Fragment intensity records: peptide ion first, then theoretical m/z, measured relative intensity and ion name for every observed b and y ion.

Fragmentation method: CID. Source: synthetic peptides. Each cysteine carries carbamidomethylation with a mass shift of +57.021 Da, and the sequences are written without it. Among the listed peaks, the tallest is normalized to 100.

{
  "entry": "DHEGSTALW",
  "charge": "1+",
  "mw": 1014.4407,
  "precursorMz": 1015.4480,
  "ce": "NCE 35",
  "ms2": [[318.181, 1, "y2"], [382.136, 3, "b3"], [389.218, 1, "y3"], [439.157, 3, "b4"], [490.266, 1, "y4"], [526.189, 3, "b5"], [577.298, 1, "y5"], [627.237, 4, "b6"], [634.320, 2, "y6"], [698.274, 35, "b7"], [763.362, 4, "y7"], [811.358, 100, "b8"], [900.421, 8, "y8"]]
}

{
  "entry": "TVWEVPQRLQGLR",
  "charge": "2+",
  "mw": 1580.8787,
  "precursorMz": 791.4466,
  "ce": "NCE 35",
  "ms2": [[288.203, 3, "y2"], [345.224, 3, "y3"], [371.738, 2, "y6^2"], [387.203, 6, "b3"], [435.767, 1, "y7^2"], [473.283, 6, "y4"], [484.293, 11, "y8^2"], [516.245, 20, "b4"], [533.828, 100, "y9^2"], [555.309, 1, "b9^2"], [586.367, 11, "y5"], [598.349, 5, "y10^2"], [615.314, 5, "b5"], [619.338, 1, "b10^2"], [647.849, 1, "b11^2"], [691.389, 19, "y11^2"], [704.391, 1, "b12^2"], [712.366, 1, "b6"], [740.923, 2, "y12^2"], [742.468, 3, "y6"], [870.527, 1, "y7"], [967.580, 14, "y8"], [996.526, 5, "b8"], [1066.648, 3, "y9"], [1109.610, 3, "b9"], [1195.691, 2, "y10"], [1237.669, 4, "b10"], [1294.690, 4, "b11"], [1381.770, 2, "y11"], [1407.774, 18, "b12"]]
}

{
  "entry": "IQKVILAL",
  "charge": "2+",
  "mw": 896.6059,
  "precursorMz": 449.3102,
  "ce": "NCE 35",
  "ms2": [[132.102, 9, "y1"], [203.139, 30, "y2"], [235.160, 1, "b4^2"], [242.150, 34, "b2"], [316.223, 13, "y3"], [328.739, 1, "y6^2"], [348.244, 4, "b6^2"], [370.245, 72, "b3"], [383.763, 86, "b7^2"], [392.768, 16, "y7^2"], [429.307, 6, "y4"], [469.313, 6, "b4"], [528.376, 7, "y5"], [582.397, 28, "b5"], [656.471, 100, "y6"], [695.481, 45, "b6"], [766.519, 50, "b7"], [784.529, 20, "y7"]]
}

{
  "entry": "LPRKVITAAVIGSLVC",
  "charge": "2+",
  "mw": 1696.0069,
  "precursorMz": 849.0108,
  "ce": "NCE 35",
  "ms2": [[278.117, 3, "y2"], [367.245, 1, "b3"], [391.201, 3, "y3"], [440.292, 1, "b8^2"], [478.233, 2, "y4"], [495.340, 5, "b4"], [525.345, 6, "b10^2"], [535.254, 4, "y5"], [581.887, 9, "b11^2"], [594.409, 7, "b5"], [610.398, 9, "b12^2"], [648.339, 12, "y6"], [653.914, 27, "b13^2"], [707.493, 18, "b6"], [710.456, 70, "b14^2"], [743.942, 9, "y14^2"], [747.407, 11, "y7"], [759.990, 100, "b15^2"], [792.469, 9, "y15^2"], [808.540, 15, "b7"], [818.444, 21, "y8"], [879.577, 10, "b8"], [889.481, 1, "y9"], [950.615, 21, "b9"], [990.529, 4, "y10"], [1049.683, 42, "b10"], [1162.767, 51, "b11"], [1219.788, 7, "b12"], [1306.821, 3, "b13"], [1330.776, 1, "y13"], [1419.905, 4, "b14"], [1518.973, 5, "b15"]]
}

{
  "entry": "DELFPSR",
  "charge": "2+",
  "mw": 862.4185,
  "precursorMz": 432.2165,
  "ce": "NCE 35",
  "ms2": [[175.119, 1, "y1"], [245.077, 63, "b2"], [253.640, 1, "y4^2"], [262.151, 1, "y2"], [310.182, 4, "y5^2"], [358.161, 56, "b3"], [359.204, 91, "y3"], [374.703, 2, "y6^2"], [505.229, 45, "b4"], [506.272, 100, "y4"], [602.282, 1, "b5"], [619.356, 76, "y5"], [689.314, 1, "b6"], [748.399, 1, "y6"]]
}

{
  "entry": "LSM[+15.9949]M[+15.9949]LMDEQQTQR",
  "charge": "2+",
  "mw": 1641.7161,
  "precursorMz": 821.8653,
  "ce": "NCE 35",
  "ms2": [[303.178, 11, "y2"], [348.159, 6, "b3"], [395.196, 1, "y6^2"], [404.225, 34, "y3"], [495.194, 7, "b4"], [518.230, 1, "y8^2"], [532.284, 39, "y4"], [608.278, 16, "b5"], [648.290, 3, "y10^2"], [660.342, 36, "y5"], [721.807, 44, "y11^2"], [739.319, 24, "b6"], [765.323, 22, "y12^2"], [789.385, 100, "y6"], [854.346, 21, "b7"], [904.412, 80, "y7"], [983.388, 13, "b8"], [1035.452, 56, "y8"], [1111.447, 18, "b9"], [1148.536, 18, "y9"], [1239.505, 19, "b10"], [1295.572, 17, "y10"], [1340.553, 6, "b11"], [1442.607, 1, "y11"], [1468.612, 12, "b12"]]
}

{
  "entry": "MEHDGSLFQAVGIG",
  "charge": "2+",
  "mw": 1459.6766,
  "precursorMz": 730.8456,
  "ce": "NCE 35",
  "ms2": [[246.145, 2, "y3"], [261.090, 1, "b2"], [345.213, 3, "y4"], [398.149, 1, "b3"], [416.250, 2, "y5"], [459.195, 1, "b8^2"], [513.176, 1, "b4"], [523.224, 1, "b9^2"], [544.309, 6, "y6"], [558.743, 8, "b10^2"], [570.198, 2, "b5"], [608.277, 23, "b11^2"], [636.788, 33, "b12^2"], [657.230, 2, "b6"], [665.325, 1, "y13^2"], [691.377, 4, "y7"], [693.330, 100, "b13^2"], [770.314, 4, "b7"], [804.461, 1, "y8"], [891.493, 1, "y9"], [917.382, 7, "b8"], [948.515, 1, "y10"], [1045.441, 11, "b9"], [1063.542, 1, "y11"], [1116.478, 10, "b10"], [1200.601, 1, "y12"], [1215.546, 25, "b11"], [1272.568, 8, "b12"], [1329.643, 1, "y13"]]
}

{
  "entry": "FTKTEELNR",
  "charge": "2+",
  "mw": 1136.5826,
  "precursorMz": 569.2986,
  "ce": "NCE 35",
  "ms2": [[175.119, 2, "y1"], [249.123, 5, "b2"], [266.148, 1, "y4^2"], [289.162, 4, "y2"], [304.158, 1, "b5^2"], [330.669, 1, "y5^2"], [377.218, 7, "b3"], [381.193, 1, "y6^2"], [402.246, 15, "y3"], [425.221, 1, "b7^2"], [445.241, 85, "y7^2"], [478.266, 12, "b4"], [495.764, 29, "y8^2"], [531.289, 20, "y4"], [607.309, 4, "b5"], [660.331, 38, "y5"], [736.351, 5, "b6"], [761.379, 100, "y6"], [849.435, 2, "b7"], [889.474, 22, "y7"], [963.478, 2, "b8"], [990.521, 1, "y8"]]
}

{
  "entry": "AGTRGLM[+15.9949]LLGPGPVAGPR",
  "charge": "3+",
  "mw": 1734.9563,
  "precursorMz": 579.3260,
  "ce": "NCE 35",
  "ms2": [[175.119, 1, "y1"], [200.619, 1, "y4^2"], [222.122, 1, "b5^2"], [230.114, 1, "b3"], [250.153, 1, "y5^2"], [272.172, 1, "y2"], [298.679, 10, "y6^2"], [327.190, 2, "y7^2"], [329.193, 6, "y3"], [352.181, 3, "b7^2"], [375.716, 100, "y8^2"], [386.215, 3, "b4"], [400.230, 9, "y4"], [404.227, 57, "y9^2"], [408.723, 26, "b8^2"], [443.236, 3, "b5"], [460.769, 5, "y10^2"], [465.266, 58, "b9^2"], [493.776, 77, "b10^2"], [499.299, 2, "y5"], [517.311, 3, "y11^2"], [542.303, 6, "b11^2"], [556.320, 2, "b6"], [570.813, 17, "b12^2"], [590.829, 1, "y12^2"], [596.352, 22, "y6"], [619.340, 1, "b13^2"], [647.371, 1, "y13^2"], [653.373, 10, "y7"], [675.882, 1, "y14^2"], [703.356, 4, "b7"], [704.392, 10, "b15^2"], [732.903, 2, "b16^2"], [750.426, 77, "y8"], [753.932, 2, "y15^2"], [804.456, 1, "y16^2"], [807.447, 86, "y9"], [816.440, 14, "b8"], [920.531, 2, "y10"], [929.524, 27, "b9"], [986.545, 41, "b10"], [1033.615, 1, "y11"], [1140.619, 1, "b12"]]
}

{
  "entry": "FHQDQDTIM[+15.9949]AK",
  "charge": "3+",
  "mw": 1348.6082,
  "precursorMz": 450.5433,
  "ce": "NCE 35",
  "ms2": [[143.071, 1, "b2^2"], [147.113, 2, "y1"], [183.096, 1, "y3^2"], [218.150, 6, "y2"], [239.638, 5, "y4^2"], [264.614, 9, "b4^2"], [285.135, 30, "b2"], [290.162, 26, "y5^2"], [328.643, 77, "b5^2"], [347.676, 12, "y6^2"], [365.185, 48, "y3"], [386.156, 77, "b6^2"], [411.705, 9, "y7^2"], [413.193, 10, "b3"], [436.680, 92, "b7^2"], [469.218, 3, "y8^2"], [478.269, 100, "y4"], [493.222, 12, "b8^2"], [528.220, 33, "b4"], [533.248, 5, "y9^2"], [566.740, 6, "b9^2"], [579.317, 79, "y5"], [602.259, 7, "b10^2"], [656.279, 18, "b5"], [694.344, 57, "y6"], [771.306, 14, "b6"], [822.403, 1, "y7"], [872.353, 3, "b7"], [985.437, 1, "b8"]]
}

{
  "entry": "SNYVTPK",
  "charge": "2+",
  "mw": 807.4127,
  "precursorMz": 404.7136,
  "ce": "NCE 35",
  "ms2": [[147.113, 6, "y1"], [202.082, 45, "b2"], [244.166, 29, "y2"], [304.176, 4, "y5^2"], [345.213, 55, "y3"], [361.198, 12, "y6^2"], [365.146, 31, "b3"], [444.282, 41, "y4"], [464.214, 17, "b4"], [565.262, 21, "b5"], [607.345, 100, "y5"], [662.314, 3, "b6"], [721.388, 2, "y6"]]
}